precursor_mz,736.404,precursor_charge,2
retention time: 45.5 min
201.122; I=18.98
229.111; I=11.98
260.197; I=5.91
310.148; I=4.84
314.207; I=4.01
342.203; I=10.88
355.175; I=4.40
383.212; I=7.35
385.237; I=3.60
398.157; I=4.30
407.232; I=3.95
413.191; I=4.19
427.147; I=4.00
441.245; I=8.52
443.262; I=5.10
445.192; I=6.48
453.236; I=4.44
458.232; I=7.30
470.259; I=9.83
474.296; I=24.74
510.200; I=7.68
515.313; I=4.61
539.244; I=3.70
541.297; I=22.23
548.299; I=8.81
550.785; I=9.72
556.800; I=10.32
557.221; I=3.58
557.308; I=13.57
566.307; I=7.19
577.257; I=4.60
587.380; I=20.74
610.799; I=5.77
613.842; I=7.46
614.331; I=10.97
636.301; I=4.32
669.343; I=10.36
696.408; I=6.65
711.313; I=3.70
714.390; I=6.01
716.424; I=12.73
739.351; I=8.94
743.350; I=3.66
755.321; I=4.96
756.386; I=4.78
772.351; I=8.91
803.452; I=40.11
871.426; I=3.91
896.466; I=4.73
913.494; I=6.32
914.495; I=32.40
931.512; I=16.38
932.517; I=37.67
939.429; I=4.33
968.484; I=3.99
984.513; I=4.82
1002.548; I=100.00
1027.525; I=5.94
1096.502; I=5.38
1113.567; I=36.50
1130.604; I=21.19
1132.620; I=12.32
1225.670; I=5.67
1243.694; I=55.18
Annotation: 201.122 -> a2 | 260.197 -> y2 | 314.207 -> a3 | 342.203 -> b3 | 441.245 -> internal LQAQ | 445.192 -> internal SELD | 453.236 -> b4-NH3 | 470.259 -> b4 | 474.296 -> y4 | 541.297 -> b5 | 556.800 -> y10-H2O²⁺ | 587.380 -> y5 | 613.842 -> y11-NH3²⁺ | 716.424 -> y6 | 739.351 -> b7-NH3 | 756.386 -> b7 | 803.452 -> y7 | 913.494 -> y8-H2O | 914.495 -> y8-NH3 | 931.512 -> y8 | 1002.548 -> y9 | 1096.502 -> b10-NH3 | 1113.567 -> y10-NH3 | 1130.604 -> y10 | 1225.670 -> y11-H2O | 1243.694 -> y11
Leading candidate: DLLQAQSELDVLK
Probability correct: 99%
Elemental formula: C64H110N16O23 | Explained intensity: 65% | Backbone bonds with an ion: 9 of 12 | Organism: Flavobacterium johnsoniae | Measured neutral mass: 1470.793 Da | Order taken from the database: D1-L2, D10-V11, L12-K13

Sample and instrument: The sample derives from Flavobacterium johnsoniae. Proteins were digested with trypsin. The measurements were made on timsTOF Pro.